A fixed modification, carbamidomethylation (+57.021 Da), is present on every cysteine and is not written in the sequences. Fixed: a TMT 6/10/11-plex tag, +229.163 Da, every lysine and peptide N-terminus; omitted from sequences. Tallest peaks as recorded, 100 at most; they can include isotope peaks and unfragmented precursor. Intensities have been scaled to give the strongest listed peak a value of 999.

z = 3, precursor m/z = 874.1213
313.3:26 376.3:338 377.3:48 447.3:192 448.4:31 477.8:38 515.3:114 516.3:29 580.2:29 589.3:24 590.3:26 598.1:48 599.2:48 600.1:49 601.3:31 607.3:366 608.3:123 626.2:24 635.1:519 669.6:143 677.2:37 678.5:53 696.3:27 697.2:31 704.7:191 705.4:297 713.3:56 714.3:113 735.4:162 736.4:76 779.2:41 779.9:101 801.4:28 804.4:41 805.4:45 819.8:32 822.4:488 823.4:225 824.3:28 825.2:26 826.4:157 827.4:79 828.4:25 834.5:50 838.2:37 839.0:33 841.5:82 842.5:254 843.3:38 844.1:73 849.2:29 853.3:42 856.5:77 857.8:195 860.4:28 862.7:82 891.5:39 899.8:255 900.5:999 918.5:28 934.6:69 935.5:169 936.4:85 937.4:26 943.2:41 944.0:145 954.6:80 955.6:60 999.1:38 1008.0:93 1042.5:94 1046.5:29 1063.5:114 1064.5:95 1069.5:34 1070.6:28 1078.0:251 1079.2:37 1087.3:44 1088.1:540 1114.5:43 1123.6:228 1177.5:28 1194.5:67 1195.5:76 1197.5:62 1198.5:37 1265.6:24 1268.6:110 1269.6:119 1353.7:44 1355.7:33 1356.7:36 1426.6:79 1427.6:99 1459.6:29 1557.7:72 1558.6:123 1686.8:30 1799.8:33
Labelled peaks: y1 = 376.3; y1 isotope = 377.3; y2 = 447.3; y2 isotope = 448.4; b3 = 515.3; b3 isotope = 516.3; y3-H2O = 589.3; y3-NH3 = 590.3; y3 = 607.3; y3 isotope = 608.3; b10^2+ = 635.1; b11-H2O^2+ = 669.6; b11^2+ = 678.5; b5 = 713.3; b12^2+ = 714.3; y4 = 735.4; y4 isotope = 736.4; y5-H2O = 804.4; y5-NH3 = 805.4; y5 = 822.4; y5 isotope = 823.4; b6 = 826.4; b6 isotope = 827.4; b15^2+ = 899.8; y6-NH3 = 918.5; y6 = 935.5; y6 isotope = 936.4; b16^2+ = 944.0; y15^2+ or b7 = 954.6; b17^2+ = 1008.0; y7-NH3 = 1046.5; y7 = 1063.5; y7 isotope = 1064.5; b8 = 1069.5; b8 isotope = 1070.6; y8-NH3 = 1177.5; y8 = 1194.5; b9 = 1197.5; b9 isotope = 1198.5; y9 = 1265.6; b10 = 1268.6; b11 = 1355.7; b12 = 1426.6; b13 = 1557.7
Candidate sequences: {"AS(+27.99)VPTIQDQASAMQLSQCAK": "80%", "ASVPT(+27.99)IQDQASAMQLSQCAK": "5%"}
Positional isomers that this scan does not fully resolve.
Protein match: Talin-1 (TLN1, Q9Y490) | Position in protein: 1006-1025 | Protein's organism: Homo sapiens

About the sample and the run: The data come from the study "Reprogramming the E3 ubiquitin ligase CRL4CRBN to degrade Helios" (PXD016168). Sampled organism(s): Homo sapiens. Proteolytic enzyme: trypsin. Data were collected with CID fragmentation on Orbitrap Fusion Lumos. Fragment tolerance: 0.5 m/z.